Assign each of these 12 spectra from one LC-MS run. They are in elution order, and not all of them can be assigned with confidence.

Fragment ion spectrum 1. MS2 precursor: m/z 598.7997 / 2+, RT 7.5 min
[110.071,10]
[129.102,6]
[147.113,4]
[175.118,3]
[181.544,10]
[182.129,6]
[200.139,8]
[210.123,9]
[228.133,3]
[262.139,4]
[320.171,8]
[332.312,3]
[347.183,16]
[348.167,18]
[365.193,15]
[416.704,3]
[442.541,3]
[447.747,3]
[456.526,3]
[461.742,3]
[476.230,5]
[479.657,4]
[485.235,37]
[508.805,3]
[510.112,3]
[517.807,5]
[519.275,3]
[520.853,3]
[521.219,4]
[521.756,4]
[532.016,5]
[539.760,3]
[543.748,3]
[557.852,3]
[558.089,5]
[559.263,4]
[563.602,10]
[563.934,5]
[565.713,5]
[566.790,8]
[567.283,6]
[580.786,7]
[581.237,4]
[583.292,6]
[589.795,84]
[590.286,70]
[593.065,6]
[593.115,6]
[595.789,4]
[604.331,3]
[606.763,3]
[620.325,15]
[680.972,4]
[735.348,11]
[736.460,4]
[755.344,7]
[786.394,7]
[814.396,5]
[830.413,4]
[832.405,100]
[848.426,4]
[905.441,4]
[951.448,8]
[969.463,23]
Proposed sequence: QVHPDTGISS(fo)K
Estimated probability: 0.85
Not ruled out: QVHPDTGIS(fo)SK (0.05)
These differ only in where the modification sits.
Mods: formylation on S10
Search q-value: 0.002
Order not shown by the fragments: Q1-V2, P4-D5
Peak labels (top candidate): 110.071 (imm H), 129.102 (y(1)-18), 147.113 (y(1)), 200.139 (a(2)), 210.123 (b(2)-18), 228.133 (b(2)), 262.139 (y(2)), 347.183 (b(3)-18), 348.167 (b(3)-17), 365.193 (b(3)), 416.704 (y(8)^2), 476.230 (y(9)-18^2), 485.235 (y(9)^2), 519.275 (y(5)), 559.263 (b(5)-18), 589.795 (p-18^2), 590.286 (p-17^2), 620.325 (y(6)), 735.348 (b(7)), 814.396 (y(8)-18), 830.413 (b(8)-18), 832.405 (y(8)), 848.426 (b(8)), 951.448 (y(9)-18), 969.463 (y(9))

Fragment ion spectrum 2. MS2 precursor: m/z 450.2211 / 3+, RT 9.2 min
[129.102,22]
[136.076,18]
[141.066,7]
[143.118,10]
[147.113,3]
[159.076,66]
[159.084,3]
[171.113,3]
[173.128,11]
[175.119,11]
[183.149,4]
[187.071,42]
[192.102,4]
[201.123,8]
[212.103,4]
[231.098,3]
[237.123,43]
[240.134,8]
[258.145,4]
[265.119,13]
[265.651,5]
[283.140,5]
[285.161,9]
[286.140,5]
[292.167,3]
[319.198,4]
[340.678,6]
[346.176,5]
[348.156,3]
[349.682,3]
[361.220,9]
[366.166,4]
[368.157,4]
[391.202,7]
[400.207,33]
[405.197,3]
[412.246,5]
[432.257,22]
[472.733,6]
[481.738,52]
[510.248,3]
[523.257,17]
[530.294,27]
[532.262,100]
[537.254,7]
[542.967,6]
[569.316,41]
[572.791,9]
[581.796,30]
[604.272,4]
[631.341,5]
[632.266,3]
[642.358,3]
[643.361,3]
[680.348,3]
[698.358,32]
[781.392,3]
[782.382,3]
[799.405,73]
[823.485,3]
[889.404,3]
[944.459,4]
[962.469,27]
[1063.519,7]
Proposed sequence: DAVTYTEHAK(cm)R
Estimated probability: 0.75
Peak labels: 136.076 (imm Y), 143.118 (AV-28 internal), 159.076 (a(2)), 171.113 (AV internal), 173.128 (VT-28 internal), 175.119 (y(1)), 187.071 (b(2)), 201.123 (VT internal), 231.098 (TE internal), 237.123 (TY-28 internal), 258.145 (a(3)), 265.119 (TY internal), 285.161 (y(4)^2), 286.140 (b(3)), 340.678 (y(5)-18^2), 348.156 (TYT-18 internal), 349.682 (y(5)^2), 361.220 (y(2)), 366.166 (TYT internal), 368.157 (TEH internal), 391.202 (y(6)-18^2), 400.207 (y(6)^2), 432.257 (y(3)), 472.733 (y(7)-18^2), 481.738 (y(7)^2), 523.257 (y(8)-18^2), 532.262 (y(8)^2), 569.316 (y(4)), 572.791 (y(9)-18^2), 581.796 (y(9)^2), 680.348 (y(5)-18), 698.358 (y(5)), 781.392 (y(6)-18), 782.382 (y(6)-17), 799.405 (y(6)), 944.459 (y(7)-18), 962.469 (y(7)), 1063.519 (y(8))

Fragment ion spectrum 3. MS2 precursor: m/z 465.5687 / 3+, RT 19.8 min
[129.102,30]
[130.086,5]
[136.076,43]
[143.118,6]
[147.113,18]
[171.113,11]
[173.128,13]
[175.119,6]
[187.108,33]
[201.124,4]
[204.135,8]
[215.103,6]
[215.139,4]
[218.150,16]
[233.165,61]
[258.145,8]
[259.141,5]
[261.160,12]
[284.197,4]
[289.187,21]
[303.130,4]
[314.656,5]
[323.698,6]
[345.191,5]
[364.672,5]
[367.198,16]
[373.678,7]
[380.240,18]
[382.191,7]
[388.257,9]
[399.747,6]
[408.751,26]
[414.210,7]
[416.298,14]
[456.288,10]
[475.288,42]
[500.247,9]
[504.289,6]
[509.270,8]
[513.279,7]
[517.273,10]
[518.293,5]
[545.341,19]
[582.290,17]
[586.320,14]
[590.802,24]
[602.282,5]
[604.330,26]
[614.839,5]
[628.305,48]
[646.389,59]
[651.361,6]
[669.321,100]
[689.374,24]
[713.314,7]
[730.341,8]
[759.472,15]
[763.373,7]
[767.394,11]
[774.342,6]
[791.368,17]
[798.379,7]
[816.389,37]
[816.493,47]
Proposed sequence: DVRQ(deam)QYESVAAK
Estimated probability: 0.90
Not ruled out: DVRQQ(deam)YESVAAK (0.05)
These differ only in where the modification sits.
Mods: deamidation on Q4
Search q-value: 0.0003
Protein match: Vimentin (VIM, P08670)
Species: Homo sapiens
Order not shown by the fragments: D1-V2, R3-Q4
Peak labels (top candidate): 129.102 (y(1)-18), 130.086 (y(1)-17), 136.076 (imm Y), 147.113 (y(1)), 187.108 (a(2)), 201.124 (y(2)-17), 215.103 (b(2)), 218.150 (y(2)), 258.145 (SVA internal), 289.187 (y(3)), 314.656 (b(5)^2), 388.257 (y(4)), 414.210 (RQ(deam)Q internal), 475.288 (y(5)), 500.247 (b(4)), 513.279 (VRQ(deam)Q internal), 582.290 (y(10)-17^2), 586.320 (y(6)-18), 590.802 (y(10)^2), 604.330 (y(6)), 628.305 (b(5)), 763.373 (a(6)), 767.394 (y(7)), 774.342 (b(6)-17), 791.368 (b(6))

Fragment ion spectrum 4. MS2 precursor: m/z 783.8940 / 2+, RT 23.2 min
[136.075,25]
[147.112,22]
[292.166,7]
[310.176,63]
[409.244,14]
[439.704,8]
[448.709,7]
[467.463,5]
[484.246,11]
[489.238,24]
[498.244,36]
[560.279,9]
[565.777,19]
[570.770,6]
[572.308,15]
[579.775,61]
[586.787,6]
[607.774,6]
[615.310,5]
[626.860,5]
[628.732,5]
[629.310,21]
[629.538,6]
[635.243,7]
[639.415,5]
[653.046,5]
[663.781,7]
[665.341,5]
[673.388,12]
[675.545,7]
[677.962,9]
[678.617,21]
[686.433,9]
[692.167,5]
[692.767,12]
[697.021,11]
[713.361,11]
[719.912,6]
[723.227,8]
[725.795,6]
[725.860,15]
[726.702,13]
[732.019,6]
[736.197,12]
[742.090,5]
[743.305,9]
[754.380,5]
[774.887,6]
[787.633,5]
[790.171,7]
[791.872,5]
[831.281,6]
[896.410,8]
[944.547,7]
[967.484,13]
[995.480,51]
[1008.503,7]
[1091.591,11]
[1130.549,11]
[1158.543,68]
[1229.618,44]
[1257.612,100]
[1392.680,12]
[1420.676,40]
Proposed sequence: SRK(cm)ESYSVYVYK
Estimated probability: 0.70
Peak labels: 136.075 (imm Y), 147.112 (y(1)), 292.166 (y(2)-18), 310.176 (y(2)), 409.244 (y(3)), 439.704 (b(7)-18^2), 448.709 (b(7)^2), 489.238 (b(8)-18^2), 498.244 (b(8)^2), 570.770 (b(9)-18^2), 572.308 (y(4)), 579.775 (b(9)^2), 629.310 (b(10)^2), 774.887 (p-18^2), 896.410 (b(7)), 967.484 (a(8)), 995.480 (b(8)), 1008.503 (y(8)), 1130.549 (a(9)), 1158.543 (b(9)), 1229.618 (a(10)), 1257.612 (b(10)), 1392.680 (a(11)), 1420.676 (b(11))

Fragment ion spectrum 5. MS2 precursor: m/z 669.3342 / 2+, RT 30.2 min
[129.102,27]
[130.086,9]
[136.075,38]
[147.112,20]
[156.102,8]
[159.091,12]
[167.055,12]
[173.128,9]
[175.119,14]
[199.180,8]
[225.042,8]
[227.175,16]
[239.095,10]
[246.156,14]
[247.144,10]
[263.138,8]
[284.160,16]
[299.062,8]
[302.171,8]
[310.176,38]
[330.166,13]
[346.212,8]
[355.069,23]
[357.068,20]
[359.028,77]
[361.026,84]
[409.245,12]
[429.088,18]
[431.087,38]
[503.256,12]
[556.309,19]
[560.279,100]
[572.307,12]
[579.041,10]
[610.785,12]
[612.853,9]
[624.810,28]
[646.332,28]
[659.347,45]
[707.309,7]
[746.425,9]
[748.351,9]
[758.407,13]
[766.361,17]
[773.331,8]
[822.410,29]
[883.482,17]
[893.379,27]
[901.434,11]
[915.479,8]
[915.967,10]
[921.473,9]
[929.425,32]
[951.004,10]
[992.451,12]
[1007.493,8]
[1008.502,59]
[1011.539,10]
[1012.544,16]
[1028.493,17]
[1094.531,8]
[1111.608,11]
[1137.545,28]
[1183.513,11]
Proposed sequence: K(lac)ESYSVYVYK
Estimated probability: 0.75
Peak labels: 129.102 (y(1)-18), 130.086 (y(1)-17), 136.075 (imm Y), 147.112 (y(1)), 173.128 (a(1)), 302.171 (a(2)), 310.176 (y(2)), 330.166 (b(2)), 409.245 (y(3)), 572.307 (y(4)), 748.351 (b(6)-18), 758.407 (y(6)), 766.361 (b(6)), 901.434 (a(7)), 921.473 (y(7)), 929.425 (b(7)), 1008.502 (y(8)), 1028.493 (b(8)), 1137.545 (y(9))

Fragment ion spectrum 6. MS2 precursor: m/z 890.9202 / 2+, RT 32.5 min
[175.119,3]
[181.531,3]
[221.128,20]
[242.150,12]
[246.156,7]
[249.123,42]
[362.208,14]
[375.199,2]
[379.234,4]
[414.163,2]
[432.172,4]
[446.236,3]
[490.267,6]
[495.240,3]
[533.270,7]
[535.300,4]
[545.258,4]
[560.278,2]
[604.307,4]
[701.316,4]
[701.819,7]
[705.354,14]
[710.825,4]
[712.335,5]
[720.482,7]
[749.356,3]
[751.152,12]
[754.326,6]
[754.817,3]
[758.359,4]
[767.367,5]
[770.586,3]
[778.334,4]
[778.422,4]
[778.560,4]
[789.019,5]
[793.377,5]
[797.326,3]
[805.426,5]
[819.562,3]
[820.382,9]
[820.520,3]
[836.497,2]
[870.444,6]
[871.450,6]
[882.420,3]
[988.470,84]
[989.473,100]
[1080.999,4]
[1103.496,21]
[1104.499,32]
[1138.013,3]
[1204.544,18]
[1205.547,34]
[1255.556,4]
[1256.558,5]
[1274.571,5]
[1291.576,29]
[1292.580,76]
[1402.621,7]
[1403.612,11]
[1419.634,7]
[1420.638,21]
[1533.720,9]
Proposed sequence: unidentified

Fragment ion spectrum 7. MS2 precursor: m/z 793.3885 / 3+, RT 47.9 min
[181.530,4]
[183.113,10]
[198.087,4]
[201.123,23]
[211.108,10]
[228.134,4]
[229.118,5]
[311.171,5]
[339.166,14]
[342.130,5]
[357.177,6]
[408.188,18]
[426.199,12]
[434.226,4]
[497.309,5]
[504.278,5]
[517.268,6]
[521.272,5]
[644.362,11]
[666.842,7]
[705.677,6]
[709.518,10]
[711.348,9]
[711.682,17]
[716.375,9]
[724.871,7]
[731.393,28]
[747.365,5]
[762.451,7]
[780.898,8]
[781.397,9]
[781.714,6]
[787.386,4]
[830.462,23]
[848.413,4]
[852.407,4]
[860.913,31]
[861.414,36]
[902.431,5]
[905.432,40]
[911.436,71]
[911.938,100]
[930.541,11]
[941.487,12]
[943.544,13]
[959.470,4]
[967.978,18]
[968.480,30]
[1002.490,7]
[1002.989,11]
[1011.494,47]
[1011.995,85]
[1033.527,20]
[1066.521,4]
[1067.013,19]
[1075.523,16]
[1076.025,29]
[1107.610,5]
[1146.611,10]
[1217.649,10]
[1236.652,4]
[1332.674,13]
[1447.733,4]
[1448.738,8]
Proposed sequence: Q(deam)VQSLTC(cam)EVDALKGTNESLER
Estimated probability: 0.98
Mods: deamidation on Q1 and carbamidomethylation on C7
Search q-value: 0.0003
Protein match: Vimentin (VIM, P08670)
Species: Homo sapiens
Order not shown by the fragments: Q1-V2, N16-E17, S18-R21
Peak labels: 201.123 (a(2)), 211.108 (b(2)-18), 228.134 (VQ internal), 229.118 (b(2)), 339.166 (b(3)-18), 357.177 (b(3)), 426.199 (b(4)-18), 504.278 (y(4)), 517.268 (y(9)^2), 666.842 (y(12)^2), 716.375 (y(13)^2), 747.365 (y(6)), 780.898 (y(14)^2), 781.397 (y(14)^2 iso1), 787.386 (p-18^3), 848.413 (y(7)), 852.407 (y(15)-17^2), 860.913 (y(15)^2), 861.414 (y(15)^2 iso1), 902.431 (y(16)-18^2), 905.432 (y(8)), 911.436 (y(16)^2), 911.938 (y(16)^2 iso1), 959.470 (y(17)-17^2), 967.978 (y(17)^2), 968.480 (y(17)^2 iso1), 1002.490 (y(18)-18^2), 1002.989 (y(18)-17^2), 1011.494 (y(18)^2), 1011.995 (y(18)^2 iso1), 1033.527 (y(9)), 1066.521 (y(19)-18^2), 1067.013 (y(19)-17^2), 1075.523 (y(19)^2), 1076.025 (y(19)^2 iso1), 1146.611 (y(10)), 1217.649 (y(11)), 1332.674 (y(12))

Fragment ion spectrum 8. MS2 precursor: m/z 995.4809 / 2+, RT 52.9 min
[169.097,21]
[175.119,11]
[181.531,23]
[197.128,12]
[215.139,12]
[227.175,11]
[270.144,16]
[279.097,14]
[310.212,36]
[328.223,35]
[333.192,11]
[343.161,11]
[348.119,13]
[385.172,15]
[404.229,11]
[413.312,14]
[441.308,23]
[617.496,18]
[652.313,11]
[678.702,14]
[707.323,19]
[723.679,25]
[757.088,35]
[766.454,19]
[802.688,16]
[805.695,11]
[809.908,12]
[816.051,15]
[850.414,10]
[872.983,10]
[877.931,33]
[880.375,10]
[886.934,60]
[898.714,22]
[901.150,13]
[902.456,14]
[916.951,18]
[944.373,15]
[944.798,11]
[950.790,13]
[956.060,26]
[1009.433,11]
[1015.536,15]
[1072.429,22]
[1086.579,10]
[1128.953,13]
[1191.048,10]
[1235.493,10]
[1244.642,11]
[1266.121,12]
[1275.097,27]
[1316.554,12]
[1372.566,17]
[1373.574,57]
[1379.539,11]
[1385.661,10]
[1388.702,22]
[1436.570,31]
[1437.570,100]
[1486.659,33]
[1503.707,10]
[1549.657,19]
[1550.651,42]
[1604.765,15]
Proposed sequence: ITLIIGGSYGAGNYGM(ox)C(pam)GR
Estimated probability: 0.70
Peak labels: 175.119 (y(1)), 197.128 (b(2)-18), 215.139 (b(2)), 310.212 (b(3)-18), 328.223 (b(3)), 413.312 (a(4)), 441.308 (b(4)), 880.375 (y(8)-64), 944.373 (y(8)), 1072.429 (y(10)), 1235.493 (y(11)), 1372.566 (y(14)-64), 1379.539 (y(13)), 1436.570 (y(14)), 1549.657 (y(15))

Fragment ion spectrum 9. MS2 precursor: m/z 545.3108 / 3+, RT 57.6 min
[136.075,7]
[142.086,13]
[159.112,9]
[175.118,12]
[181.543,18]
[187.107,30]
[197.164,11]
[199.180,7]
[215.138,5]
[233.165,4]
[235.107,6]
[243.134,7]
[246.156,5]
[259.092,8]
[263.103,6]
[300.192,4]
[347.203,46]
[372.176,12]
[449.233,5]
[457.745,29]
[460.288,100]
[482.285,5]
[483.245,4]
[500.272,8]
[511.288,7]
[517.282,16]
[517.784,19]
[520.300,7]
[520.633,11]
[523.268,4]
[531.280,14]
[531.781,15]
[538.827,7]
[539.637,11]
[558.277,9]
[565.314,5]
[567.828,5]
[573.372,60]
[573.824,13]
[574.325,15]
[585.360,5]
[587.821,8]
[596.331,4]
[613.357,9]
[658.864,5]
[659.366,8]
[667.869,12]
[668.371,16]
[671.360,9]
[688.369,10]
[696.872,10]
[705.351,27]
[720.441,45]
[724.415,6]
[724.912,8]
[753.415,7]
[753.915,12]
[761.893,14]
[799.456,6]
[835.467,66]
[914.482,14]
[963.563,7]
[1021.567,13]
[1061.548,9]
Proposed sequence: K(cm)IEEIKDFLLTAR
Estimated probability: 0.70
Not ruled out: KIEEIK(cm)DFLLTAR (0.05)
These differ only in where the modification sits.
Peak labels (top candidate): 142.086 (b(2)-17^2), 159.112 (a(1)), 175.118 (y(1)), 215.138 (LT internal), 235.107 (DF-28 internal), 243.134 (IE internal), 246.156 (y(2)), 259.092 (EE internal), 263.103 (DF internal), 300.192 (b(2)), 347.203 (y(3)), 372.176 (IEE internal), 449.233 (b(7)-17^2), 457.745 (b(7)^2), 460.288 (y(4)), 482.285 (y(8)^2), 500.272 (EEIK internal), 531.280 (b(8)^2), 531.781 (b(8)^2 iso1), 538.827 (y(9)^2), 539.637 (p-17^3), 558.277 (b(4)), 573.372 (y(5)), 587.821 (b(9)^2), 658.864 (y(11)-18^2), 667.869 (y(11)^2), 668.371 (y(11)^2 iso1), 671.360 (b(5)), 720.441 (y(6)), 724.415 (y(12)^2), 724.912 (y(12)^2 iso1), 799.456 (b(6)), 835.467 (y(7)), 914.482 (b(7)), 963.563 (y(8)), 1061.548 (b(8))

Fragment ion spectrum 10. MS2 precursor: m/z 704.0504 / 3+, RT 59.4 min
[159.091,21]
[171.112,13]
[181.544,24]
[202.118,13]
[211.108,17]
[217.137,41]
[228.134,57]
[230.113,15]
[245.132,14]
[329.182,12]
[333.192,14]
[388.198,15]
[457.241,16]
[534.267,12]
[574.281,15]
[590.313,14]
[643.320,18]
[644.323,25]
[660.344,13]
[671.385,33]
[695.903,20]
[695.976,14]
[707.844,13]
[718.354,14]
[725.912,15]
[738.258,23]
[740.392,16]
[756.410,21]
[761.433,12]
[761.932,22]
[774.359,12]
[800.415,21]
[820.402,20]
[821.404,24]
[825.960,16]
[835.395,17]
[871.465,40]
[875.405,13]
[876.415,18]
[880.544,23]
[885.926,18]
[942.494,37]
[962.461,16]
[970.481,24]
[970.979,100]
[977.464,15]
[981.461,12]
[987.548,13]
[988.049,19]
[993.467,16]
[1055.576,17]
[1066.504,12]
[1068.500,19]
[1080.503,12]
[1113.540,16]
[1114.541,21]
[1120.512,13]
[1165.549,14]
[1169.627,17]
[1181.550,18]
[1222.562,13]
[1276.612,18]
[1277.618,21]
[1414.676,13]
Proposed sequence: MIAGQVLDINLAAEPK(cm)VNR
Estimated probability: 0.35
Peak labels: 217.137 (a(2)), 245.132 (b(2)), 671.385 (y(5)), 871.465 (y(7)), 942.494 (y(8)), 1055.576 (p^2), 1169.627 (y(10))

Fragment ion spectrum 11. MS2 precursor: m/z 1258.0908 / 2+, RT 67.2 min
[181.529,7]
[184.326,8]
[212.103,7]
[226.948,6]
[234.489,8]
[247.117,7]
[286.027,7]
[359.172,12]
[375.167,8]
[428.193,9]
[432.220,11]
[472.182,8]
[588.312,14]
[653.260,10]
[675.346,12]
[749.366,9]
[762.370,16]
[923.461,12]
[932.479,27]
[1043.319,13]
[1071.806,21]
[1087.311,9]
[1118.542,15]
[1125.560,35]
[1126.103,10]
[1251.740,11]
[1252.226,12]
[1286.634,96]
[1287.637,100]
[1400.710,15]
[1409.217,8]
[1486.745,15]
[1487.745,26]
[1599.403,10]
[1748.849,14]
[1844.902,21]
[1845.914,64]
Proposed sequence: ESGFSYPNFSLPAAN(deam)GLSSGVGGGGGK
Estimated probability: 0.90
Mods: deamidation on N15
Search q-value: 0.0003
Protein match: Nuclear pore complex protein Nup153 (NUP153, P49790)
Species: Homo sapiens
Order not shown by the fragments: E1-Y6, P7-F9, S10-L11, P12-A13, A14-N15, G16-L17, G20-V21, G22-K27
Peak labels: 359.172 (PNF internal), 375.167 (YPN internal), 432.220 (y(6)), 588.312 (y(8)), 653.260 (b(6)-18), 675.346 (y(9)), 762.370 (y(10)), 932.479 (y(12)), 1118.542 (y(14)), 1286.634 (y(16)), 1287.637 (y(16) iso1), 1486.745 (y(18)), 1487.745 (y(18) iso1), 1844.902 (y(21))

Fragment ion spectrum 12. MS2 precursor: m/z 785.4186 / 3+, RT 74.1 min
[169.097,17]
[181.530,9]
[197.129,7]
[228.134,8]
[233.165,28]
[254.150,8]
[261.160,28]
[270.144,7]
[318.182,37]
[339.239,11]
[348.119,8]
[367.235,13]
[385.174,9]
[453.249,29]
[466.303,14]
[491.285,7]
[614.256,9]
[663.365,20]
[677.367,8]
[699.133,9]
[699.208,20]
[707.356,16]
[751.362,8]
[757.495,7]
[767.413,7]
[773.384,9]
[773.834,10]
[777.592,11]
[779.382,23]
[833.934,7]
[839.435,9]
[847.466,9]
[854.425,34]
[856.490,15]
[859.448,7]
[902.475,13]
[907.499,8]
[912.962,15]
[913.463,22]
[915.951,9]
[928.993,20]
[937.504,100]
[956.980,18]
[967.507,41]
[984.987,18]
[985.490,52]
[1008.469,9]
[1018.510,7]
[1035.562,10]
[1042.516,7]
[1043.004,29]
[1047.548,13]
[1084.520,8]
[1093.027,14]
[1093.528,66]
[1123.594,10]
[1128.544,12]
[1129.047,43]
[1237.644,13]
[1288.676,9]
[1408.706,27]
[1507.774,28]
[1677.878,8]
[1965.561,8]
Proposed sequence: IFGYPVGIVGNNGVLFSESAK(cm)K
Estimated probability: 0.65
Peak labels: 233.165 (a(2)), 254.150 (PVG internal), 261.160 (b(2)), 318.182 (b(3)), 367.235 (PVGI internal), 466.303 (PVGIV internal), 491.285 (y(4)), 677.367 (b(6)), 707.356 (y(6)), 839.435 (y(16)^2), 847.466 (b(8)), 854.425 (y(7)), 928.993 (y(18)-17^2), 937.504 (y(18)^2), 967.507 (y(8)), 1047.548 (y(20)^2), 1123.594 (y(10)), 1237.644 (y(11)), 1288.676 (b(13)), 1408.706 (y(13)), 1507.774 (y(14)), 1677.878 (y(16))

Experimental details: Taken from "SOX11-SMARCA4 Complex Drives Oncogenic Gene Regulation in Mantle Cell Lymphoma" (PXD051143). The sample was taken from Homo sapiens. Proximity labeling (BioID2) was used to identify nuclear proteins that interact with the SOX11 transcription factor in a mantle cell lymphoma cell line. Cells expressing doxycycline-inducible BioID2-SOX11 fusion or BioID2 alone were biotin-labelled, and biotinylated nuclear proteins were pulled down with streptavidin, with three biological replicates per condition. Sample conditions: strain: JVM2; material: nuclear protein extract; genotype: BioID2 only (control); treatment: doxycycline 0.1 ug/mL and biotin 50 uM; time: 24 h; extract: streptavidin pull-down of biotinylated proteins. Proteins were subjected to digestion with trypsin. Tandem mass spectra were obtained on Orbitrap Fusion Lumos by means of HCD fragmentation.